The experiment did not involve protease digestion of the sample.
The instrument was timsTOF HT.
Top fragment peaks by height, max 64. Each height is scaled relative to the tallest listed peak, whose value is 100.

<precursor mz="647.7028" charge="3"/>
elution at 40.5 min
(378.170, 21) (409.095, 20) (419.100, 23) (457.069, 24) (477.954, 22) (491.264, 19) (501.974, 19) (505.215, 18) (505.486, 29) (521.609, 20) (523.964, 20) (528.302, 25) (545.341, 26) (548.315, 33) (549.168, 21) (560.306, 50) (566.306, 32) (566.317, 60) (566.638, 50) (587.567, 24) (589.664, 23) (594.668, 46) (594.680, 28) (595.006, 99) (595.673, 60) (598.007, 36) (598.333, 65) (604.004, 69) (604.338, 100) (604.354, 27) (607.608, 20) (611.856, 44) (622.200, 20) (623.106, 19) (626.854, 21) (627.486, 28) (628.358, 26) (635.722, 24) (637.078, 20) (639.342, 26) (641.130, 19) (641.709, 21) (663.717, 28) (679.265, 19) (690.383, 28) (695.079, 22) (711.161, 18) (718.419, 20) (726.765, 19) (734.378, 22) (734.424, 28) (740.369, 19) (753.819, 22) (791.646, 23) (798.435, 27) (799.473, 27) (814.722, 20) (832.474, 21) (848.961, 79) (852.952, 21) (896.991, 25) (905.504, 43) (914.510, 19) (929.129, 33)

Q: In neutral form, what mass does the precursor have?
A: It is 1940.087 Da, since (m/z − 1.00728) × 3 gives that value.

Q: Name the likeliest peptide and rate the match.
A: DYVKALPGHLKPFETLL
Est. probability: 99%

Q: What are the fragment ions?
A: 718.42: y13^2, 378.17: b3, 690.38: b6, 491.26: b9^2, 611.86: b11^2, 798.44: b14^2, 848.96: b15^2, 905.50: b16^2, 604.34: y5-18, 896.99: b16-17^2

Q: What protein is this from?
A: Glutathione S-transferase P 2 (Gstp2, P46425), residues 118 to 134; number of other genes with the same peptide: 1.

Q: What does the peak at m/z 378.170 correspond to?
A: Peak m/z 378.170 -> b3: the first 3 residues (DYV), charge 1+.